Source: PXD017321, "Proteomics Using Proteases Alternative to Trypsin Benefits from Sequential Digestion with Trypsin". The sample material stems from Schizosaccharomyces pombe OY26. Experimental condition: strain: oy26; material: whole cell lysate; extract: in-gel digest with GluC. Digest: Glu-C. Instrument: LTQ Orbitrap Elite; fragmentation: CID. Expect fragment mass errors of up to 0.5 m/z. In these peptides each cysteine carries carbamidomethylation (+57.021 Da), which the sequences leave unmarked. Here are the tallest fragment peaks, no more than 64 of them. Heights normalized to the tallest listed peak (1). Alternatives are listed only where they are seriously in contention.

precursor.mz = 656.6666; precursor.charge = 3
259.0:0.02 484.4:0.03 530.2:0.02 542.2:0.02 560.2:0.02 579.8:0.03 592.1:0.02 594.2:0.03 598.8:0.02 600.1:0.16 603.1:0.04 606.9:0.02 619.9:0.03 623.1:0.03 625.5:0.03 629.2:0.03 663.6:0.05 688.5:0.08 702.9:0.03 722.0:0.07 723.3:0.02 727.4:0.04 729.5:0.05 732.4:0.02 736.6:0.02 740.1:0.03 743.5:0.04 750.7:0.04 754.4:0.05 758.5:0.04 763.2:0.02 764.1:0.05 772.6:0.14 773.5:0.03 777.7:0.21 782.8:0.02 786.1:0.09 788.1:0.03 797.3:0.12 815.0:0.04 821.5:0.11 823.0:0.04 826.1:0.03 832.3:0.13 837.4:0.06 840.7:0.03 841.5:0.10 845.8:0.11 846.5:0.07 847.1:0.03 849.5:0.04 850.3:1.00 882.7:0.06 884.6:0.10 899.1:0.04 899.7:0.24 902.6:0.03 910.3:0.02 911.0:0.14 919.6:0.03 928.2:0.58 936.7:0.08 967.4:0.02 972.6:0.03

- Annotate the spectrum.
  967.4 -> y9, 484.4 -> y9++, 722.0 -> y13++, 786.1 -> y14++, 821.5 -> y15++, 850.3 -> y16++, 899.7 -> y17++, 600.1 -> y17+++, 928.2 -> y18++, 832.3 -> b16++, 911.0 -> b18++

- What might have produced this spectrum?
    IGVGAQNVFDKKNGAYTGE - confident

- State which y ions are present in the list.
  y9, y13, y14, y15, y16, y17 and y18.

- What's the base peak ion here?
  Peak at m/z 850.3, assigned y16++: the last 16 residues (GAQNVFDKKNGAYTGE), charge 2+.

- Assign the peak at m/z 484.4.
  m/z 484.4 is due to y9++, that is, the last 9 residues (KKNGAYTGE), charge 2+.